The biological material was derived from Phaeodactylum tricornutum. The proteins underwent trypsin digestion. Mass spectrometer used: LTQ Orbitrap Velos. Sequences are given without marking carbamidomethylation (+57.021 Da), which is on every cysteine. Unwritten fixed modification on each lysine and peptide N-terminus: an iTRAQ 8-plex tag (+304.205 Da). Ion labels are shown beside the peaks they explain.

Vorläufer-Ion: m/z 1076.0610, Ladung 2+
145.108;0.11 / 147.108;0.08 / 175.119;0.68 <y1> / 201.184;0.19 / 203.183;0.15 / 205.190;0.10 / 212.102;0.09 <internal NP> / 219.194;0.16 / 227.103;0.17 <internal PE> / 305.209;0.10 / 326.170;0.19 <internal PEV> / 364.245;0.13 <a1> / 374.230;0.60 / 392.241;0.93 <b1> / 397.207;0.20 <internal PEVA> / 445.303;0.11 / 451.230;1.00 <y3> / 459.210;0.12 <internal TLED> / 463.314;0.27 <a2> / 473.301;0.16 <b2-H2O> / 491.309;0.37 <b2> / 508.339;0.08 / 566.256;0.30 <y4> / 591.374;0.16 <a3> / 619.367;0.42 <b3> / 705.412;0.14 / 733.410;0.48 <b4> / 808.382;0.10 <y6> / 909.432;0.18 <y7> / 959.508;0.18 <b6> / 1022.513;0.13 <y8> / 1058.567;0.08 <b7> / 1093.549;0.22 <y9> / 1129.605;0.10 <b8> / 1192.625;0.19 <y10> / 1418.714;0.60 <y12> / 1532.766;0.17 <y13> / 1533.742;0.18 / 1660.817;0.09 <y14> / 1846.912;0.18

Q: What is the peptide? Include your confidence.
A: SVQNPEVAITLEDFQ[+0.9840]R - 0.98

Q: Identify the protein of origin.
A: dihydroxy-acid dehydratase (PHATRDRAFT_20547, B7G0B2), residues 277 to 292.

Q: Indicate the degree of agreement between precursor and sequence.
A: From the calculated m/z, 1076.0654, an error of -4.1 ppm follows.

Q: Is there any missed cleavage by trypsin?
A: None.